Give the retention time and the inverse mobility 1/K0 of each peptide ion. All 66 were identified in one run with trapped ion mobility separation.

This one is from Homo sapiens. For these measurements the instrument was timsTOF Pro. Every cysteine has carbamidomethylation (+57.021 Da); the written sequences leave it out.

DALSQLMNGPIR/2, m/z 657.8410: 74.5 min, 1/K0 0.934
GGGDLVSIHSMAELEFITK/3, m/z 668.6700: 80.6 min, 1/K0 0.862
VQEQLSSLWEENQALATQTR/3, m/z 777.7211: 71.0 min, 1/K0 0.976
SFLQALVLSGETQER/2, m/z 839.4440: 79.5 min, 1/K0 1.064
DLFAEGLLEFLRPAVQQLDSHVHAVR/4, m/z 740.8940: 106.0 min, 1/K0 0.970
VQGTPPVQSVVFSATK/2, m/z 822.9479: 57.6 min, 1/K0 1.080
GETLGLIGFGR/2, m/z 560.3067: 67.6 min, 1/K0 0.901
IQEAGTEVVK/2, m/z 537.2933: 26.3 min, 1/K0 0.876
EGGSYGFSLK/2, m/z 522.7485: 44.2 min, 1/K0 0.852
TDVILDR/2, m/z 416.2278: 32.8 min, 1/K0 0.777
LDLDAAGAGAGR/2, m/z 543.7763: 37.8 min, 1/K0 0.860
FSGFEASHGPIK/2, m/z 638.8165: 36.4 min, 1/K0 0.952
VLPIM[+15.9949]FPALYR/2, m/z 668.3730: 84.5 min, 1/K0 0.963
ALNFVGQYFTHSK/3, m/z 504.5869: 59.3 min, 1/K0 0.806
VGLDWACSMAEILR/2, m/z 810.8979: 97.5 min, 1/K0 1.048
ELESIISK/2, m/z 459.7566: 41.1 min, 1/K0 0.817
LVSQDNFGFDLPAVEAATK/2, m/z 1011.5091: 82.7 min, 1/K0 1.172
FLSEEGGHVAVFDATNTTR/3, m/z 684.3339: 53.6 min, 1/K0 0.971
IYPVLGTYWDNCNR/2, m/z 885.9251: 71.6 min, 1/K0 1.084
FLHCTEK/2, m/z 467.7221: 8.9 min, 1/K0 0.805
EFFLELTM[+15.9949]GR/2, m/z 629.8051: 73.7 min, 1/K0 0.920
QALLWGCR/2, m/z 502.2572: 47.4 min, 1/K0 0.872
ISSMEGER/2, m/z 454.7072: 16.0 min, 1/K0 0.822
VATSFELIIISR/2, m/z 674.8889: 79.6 min, 1/K0 0.970
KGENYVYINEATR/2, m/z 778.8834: 34.8 min, 1/K0 0.990
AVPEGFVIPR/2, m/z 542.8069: 56.9 min, 1/K0 0.882
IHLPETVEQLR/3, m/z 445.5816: 50.5 min, 1/K0 0.788
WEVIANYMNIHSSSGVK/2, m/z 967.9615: 61.9 min, 1/K0 1.209
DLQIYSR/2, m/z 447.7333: 37.9 min, 1/K0 0.803
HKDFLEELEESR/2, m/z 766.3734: 52.2 min, 1/K0 1.037
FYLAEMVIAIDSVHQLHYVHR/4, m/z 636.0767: 86.1 min, 1/K0 0.898
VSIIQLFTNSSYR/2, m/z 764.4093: 86.9 min, 1/K0 1.025
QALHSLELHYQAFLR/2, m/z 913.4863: 60.2 min, 1/K0 1.171
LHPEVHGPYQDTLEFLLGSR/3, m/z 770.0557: 78.1 min, 1/K0 0.935
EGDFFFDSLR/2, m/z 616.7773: 76.9 min, 1/K0 0.905
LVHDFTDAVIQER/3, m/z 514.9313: 50.4 min, 1/K0 0.817
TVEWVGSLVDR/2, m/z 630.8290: 64.4 min, 1/K0 0.931
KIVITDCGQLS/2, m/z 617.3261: 42.6 min, 1/K0 0.932
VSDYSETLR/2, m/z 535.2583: 30.3 min, 1/K0 0.850
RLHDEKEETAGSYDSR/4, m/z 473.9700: 14.8 min, 1/K0 0.796
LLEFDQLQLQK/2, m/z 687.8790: 70.6 min, 1/K0 0.992
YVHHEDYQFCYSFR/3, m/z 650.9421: 45.0 min, 1/K0 0.880
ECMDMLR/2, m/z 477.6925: 36.8 min, 1/K0 0.827
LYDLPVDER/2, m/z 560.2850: 51.0 min, 1/K0 0.895
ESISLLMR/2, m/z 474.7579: 54.8 min, 1/K0 0.822
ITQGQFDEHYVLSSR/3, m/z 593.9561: 45.6 min, 1/K0 0.855
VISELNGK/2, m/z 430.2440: 23.8 min, 1/K0 0.770
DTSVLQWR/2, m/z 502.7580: 52.3 min, 1/K0 0.830
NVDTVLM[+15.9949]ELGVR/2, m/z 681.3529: 78.6 min, 1/K0 0.964
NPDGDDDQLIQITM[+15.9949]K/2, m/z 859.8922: 52.6 min, 1/K0 1.067
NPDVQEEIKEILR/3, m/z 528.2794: 70.2 min, 1/K0 0.790
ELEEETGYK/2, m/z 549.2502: 26.1 min, 1/K0 0.849
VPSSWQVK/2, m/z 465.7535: 32.7 min, 1/K0 0.793
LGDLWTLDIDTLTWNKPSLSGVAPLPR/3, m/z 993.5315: 102.9 min, 1/K0 1.012
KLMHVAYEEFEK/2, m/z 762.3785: 38.1 min, 1/K0 1.026
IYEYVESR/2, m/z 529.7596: 33.2 min, 1/K0 0.861
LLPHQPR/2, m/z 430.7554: 19.2 min, 1/K0 0.820
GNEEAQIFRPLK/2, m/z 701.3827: 44.1 min, 1/K0 1.013
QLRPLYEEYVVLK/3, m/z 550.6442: 64.1 min, 1/K0 0.891
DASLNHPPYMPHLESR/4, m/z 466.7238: 47.5 min, 1/K0 0.820
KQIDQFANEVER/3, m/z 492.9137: 36.0 min, 1/K0 0.788
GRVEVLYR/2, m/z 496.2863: 26.0 min, 1/K0 0.847
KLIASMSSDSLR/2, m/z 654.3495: 37.0 min, 1/K0 0.982
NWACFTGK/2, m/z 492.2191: 40.5 min, 1/K0 0.821
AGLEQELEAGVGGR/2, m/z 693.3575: 55.3 min, 1/K0 0.962
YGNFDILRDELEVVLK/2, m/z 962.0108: 99.8 min, 1/K0 1.191